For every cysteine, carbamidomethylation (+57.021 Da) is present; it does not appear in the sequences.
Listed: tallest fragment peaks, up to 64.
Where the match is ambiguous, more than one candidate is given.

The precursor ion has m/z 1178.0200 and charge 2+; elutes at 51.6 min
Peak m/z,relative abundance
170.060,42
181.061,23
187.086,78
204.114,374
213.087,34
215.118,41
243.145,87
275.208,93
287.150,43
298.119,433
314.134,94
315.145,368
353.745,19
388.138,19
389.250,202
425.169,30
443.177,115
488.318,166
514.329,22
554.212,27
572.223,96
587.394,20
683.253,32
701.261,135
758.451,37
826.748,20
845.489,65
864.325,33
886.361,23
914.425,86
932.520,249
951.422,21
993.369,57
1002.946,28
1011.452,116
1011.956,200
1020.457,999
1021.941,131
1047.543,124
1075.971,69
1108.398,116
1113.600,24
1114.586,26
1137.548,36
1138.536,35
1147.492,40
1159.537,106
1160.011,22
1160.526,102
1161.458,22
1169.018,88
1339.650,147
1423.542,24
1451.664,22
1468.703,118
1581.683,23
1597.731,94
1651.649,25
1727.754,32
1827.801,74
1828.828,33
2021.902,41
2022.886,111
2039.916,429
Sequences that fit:
- WQPDTEEEYEDSSGNVVNKK isolated at M+1 (very likely)
Chemical formula: C100H148N26O40 | Monoisotopic mass: 2353.0346 Da | Matched intensity: 76% | Bond coverage: 13 of 19 | Protein's organism: Homo sapiens
Annotation: 213.087: PD internal; 243.145: NK internal; 275.208: y2; 287.150: a2; 298.119: b2-17; 314.134: PDT internal; 315.145: b2; 388.138: EEE internal; 389.250: y3; 443.177: PDTE internal; 488.318: y4; 572.223: PDTEE internal; 587.394: y5; 701.261: PDTEEE internal; 758.451: y7; 845.489: y8; 886.361: b7; 914.425: y16^2; 932.520: y9; 1011.452: y18-18^2; 1011.956: y18-17^2; 1020.457: y18^2; 1047.543: y10; 1075.971: y19-17^2; 1161.458: b9-17; 1169.018: parent-17^2; 1339.650: y12; 1451.664: y13-17; 1468.703: y13; 1597.731: y14; 1827.801: y16; 2021.902: y18-18; 2022.886: y18-17; 2039.916: y18

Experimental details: The origin of the sample is Homo sapiens. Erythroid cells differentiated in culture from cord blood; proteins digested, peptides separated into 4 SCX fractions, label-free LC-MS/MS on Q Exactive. Conditions of this sample: material: erythroid cells differentiated from umbilical cord blood; fraction: SCX fraction 2; method: label-free, Q Exactive. The protease here was trypsin. The peptide ions were fragmented by HCD.